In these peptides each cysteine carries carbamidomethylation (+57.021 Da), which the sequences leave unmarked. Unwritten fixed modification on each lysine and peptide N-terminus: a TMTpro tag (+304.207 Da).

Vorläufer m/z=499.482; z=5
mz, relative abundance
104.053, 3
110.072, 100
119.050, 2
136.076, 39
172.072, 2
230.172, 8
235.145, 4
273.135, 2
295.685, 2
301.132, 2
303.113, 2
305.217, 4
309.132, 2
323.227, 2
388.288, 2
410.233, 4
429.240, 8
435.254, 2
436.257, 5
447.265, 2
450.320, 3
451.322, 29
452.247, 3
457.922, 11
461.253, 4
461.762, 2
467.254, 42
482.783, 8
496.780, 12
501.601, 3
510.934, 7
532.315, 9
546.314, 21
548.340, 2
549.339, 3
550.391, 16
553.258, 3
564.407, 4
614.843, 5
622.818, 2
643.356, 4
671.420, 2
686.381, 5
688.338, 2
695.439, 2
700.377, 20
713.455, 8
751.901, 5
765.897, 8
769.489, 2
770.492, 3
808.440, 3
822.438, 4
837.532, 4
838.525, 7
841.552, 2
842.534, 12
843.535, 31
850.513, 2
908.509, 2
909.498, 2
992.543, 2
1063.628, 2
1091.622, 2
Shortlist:
#1 ERPAYAVHGNMLHYVK (confidence 99%)
Formula: C101[13C]14H179N27[15N]4O28S
Share of listed intensity explained: 69%
Bonds covered: 11 of 15
Source protein: Coatomer subunit alpha (Copa, Q8CIE6)
Organism: Mus musculus
What each peak is:
- 110.072: H immonium
- 467.254: b10^3
- 136.076: Y immonium
- 451.322: y1
- 546.314: b7^2
- 700.377: b10^2
- 550.391: y2
- 496.780: b6^2
- 765.897: b11^2
- 713.455: y3
- 429.240: b9^3
- 510.934: b11^3
- 614.843: b8^2
- 410.233: b8^3
- 305.217: cleaved tag
- 643.356: b9^2
- 822.438: b12^2
- 104.053: M immonium
- 295.685: b2^2
- 992.543: b6
- 1091.622: b7
- 309.132: internal HGN
- 1063.628: a7
- 301.132: internal HY
- 850.513: y4
- 172.072: internal GN
- 273.135: internal HY-CO
- 695.439: y3-H2O
- 303.113: internal GNM

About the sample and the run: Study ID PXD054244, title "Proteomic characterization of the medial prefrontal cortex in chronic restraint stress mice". The sample derives from Mus musculus. Experimental condition: material: medial prefrontal cortex. The proteins were cleaved with trypsin. Measurements were performed with Orbitrap Fusion Lumos as the instrument.